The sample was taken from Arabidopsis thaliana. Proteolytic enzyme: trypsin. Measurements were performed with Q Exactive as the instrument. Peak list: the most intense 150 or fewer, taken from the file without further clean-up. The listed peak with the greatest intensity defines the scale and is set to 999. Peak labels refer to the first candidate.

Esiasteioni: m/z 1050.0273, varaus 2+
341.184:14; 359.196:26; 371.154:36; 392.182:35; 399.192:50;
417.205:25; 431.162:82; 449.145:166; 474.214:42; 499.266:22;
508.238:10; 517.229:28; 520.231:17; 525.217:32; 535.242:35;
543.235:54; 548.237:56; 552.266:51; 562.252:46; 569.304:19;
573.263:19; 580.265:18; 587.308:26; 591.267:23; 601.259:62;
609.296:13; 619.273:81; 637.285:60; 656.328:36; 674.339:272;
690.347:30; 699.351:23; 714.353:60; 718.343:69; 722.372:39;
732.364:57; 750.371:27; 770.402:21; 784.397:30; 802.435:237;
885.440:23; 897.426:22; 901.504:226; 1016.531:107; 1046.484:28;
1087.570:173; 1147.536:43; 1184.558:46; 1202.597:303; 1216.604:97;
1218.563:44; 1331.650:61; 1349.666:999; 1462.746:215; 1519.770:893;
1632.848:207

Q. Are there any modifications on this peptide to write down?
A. No, none.

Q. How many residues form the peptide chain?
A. A total of 20 residues.

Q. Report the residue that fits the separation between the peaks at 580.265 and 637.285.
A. The gap equals 57.020 and corresponds to glycine (G), which has a residue mass of 57.021.

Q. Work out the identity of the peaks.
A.
674.339,y7
802.435,y8
901.504,y9
1016.531,y10
1087.570,y11
1202.597,y12
1349.666,y13
1462.746,y14
1519.770,y15
1632.848,y16
580.265,b5
637.285,b6
750.371,b7
656.328,y7-H2O
1331.650,y13-H2O
562.252,b5-H2O
619.273,b6-H2O
732.364,b7-H2O
552.266,a5
609.296,a6
722.372,a7
359.196,STLG internal

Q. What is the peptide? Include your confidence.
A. YDSTLGIFDADVKPSGETAI, 0.90

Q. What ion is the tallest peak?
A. The m/z 1349.666 peak is y13, meaning the last 13 residues (FDADVKPSGETAI), charge 1+.